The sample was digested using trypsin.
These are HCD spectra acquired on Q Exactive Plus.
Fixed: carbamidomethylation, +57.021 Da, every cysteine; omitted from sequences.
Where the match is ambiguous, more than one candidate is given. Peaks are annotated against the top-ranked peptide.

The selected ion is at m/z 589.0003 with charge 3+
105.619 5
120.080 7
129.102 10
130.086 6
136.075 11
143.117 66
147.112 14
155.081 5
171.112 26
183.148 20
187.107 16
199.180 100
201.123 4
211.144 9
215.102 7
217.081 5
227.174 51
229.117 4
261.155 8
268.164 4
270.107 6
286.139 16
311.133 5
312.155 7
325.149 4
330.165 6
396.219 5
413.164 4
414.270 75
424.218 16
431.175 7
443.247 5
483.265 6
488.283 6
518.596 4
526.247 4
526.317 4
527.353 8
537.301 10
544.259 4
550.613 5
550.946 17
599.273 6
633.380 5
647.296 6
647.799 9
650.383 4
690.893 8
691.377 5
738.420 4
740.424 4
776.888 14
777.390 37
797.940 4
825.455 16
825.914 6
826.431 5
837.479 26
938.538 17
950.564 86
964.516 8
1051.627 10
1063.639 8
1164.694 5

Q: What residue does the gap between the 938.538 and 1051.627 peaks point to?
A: A gap of 113.089 fits leucine or isoleucine (L/I), residue mass 113.084.

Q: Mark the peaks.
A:
147.11: y1 +K
261.16: y2 +N
488.28: y4 +QV
738.42: y6 +HI
825.46: y7 +S
938.54: y8 +I
1051.63: y9 +I
526.32: y9++
633.38: y11++ +TL
690.89: y12++ +D
740.42: y13++ +V
797.94: y14++ +D
171.11: b2 +GL
286.14: b3 +D
129.10: y1-H2O
130.09: y1-NH3
143.12: a2
312.16: int DTL-H2O
330.17: int DTL
431.18: int DVDT
443.25: int DTLI

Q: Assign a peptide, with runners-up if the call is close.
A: GLDVDTLIISHIQVNK (prob. 99%)

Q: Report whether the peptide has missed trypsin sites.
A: No missed cleavages.

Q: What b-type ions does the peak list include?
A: b2 and b3.

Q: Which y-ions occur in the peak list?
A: y1, y2, y4, y6, y7, y8, y9, y11, y12, y13 and y14.

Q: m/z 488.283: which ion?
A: Ion y4 is the peak at m/z 488.283: the last 4 residues (QVNK), charge 1+.